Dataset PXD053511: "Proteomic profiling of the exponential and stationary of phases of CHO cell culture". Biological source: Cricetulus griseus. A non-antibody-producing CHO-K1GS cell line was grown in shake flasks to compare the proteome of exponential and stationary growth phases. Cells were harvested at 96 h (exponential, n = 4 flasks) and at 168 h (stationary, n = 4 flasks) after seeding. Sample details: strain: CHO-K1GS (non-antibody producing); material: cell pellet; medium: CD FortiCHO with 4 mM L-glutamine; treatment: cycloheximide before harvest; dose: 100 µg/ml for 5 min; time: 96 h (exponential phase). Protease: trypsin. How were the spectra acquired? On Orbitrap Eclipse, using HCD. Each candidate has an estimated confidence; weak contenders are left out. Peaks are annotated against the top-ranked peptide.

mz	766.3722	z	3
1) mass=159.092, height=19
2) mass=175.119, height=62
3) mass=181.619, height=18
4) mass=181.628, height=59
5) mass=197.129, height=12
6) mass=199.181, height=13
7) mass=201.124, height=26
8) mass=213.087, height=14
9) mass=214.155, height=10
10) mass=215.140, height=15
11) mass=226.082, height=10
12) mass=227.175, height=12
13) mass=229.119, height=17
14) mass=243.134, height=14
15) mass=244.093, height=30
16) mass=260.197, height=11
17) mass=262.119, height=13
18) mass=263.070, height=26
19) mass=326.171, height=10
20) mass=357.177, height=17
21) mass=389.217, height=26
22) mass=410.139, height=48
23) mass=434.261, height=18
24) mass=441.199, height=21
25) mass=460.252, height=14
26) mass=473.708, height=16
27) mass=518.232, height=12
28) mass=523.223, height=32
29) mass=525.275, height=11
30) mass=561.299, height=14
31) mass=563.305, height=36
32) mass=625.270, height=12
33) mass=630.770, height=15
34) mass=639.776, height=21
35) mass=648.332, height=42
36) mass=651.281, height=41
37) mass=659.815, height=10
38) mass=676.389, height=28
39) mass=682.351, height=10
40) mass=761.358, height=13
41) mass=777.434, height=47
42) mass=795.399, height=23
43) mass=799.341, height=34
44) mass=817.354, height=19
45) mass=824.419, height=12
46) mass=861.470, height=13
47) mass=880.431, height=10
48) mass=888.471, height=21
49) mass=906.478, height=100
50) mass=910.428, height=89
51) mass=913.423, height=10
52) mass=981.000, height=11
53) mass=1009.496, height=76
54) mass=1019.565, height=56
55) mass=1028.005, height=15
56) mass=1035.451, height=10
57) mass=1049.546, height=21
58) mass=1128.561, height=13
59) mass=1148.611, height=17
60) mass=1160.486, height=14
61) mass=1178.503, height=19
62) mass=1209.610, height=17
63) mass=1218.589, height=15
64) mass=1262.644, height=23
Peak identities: 214.16 a2, 260.20 y2, 357.18 b3, 389.22 y7^2, 434.26 y4, 563.31 y5, 676.39 y6, 777.43 y7, 799.34 b7-H2O, 817.35 b7, 888.47 y8-H2O, 906.48 y8, 1019.57 y9, 1035.45 b9, 1148.61 y10, 1262.64 y11
Possible identities:
1. QLDQC[+57.0215]ATFANEIETIESSLK [almost certain, 98%]
Elemental formula: C97H157N25O37S | Monoisotopic mass: 2296.0893 Da | Error: +2.4 ppm | Intensity explained: 31% | Cleavages seen: 11 of 19 | Neutral mass: 2296.095 Da | Residues the ladder does not order: Q1-D3, Q4-T7, F8-A9, L19-K20
Further peaks fit a co-eluting peptide: DM[+15.9949]FLQPDLDSLVDFSTANQK, charge 3, m/z 767.37; its peaks: 263.07 b2, 410.14 b3, 460.25 y4, 523.22 b4, 561.30 y5, 648.33 y6, 651.28 b5, 795.40 y7, 910.43 y8, 1009.50 y9, 1178.50 b10, 1209.61 y11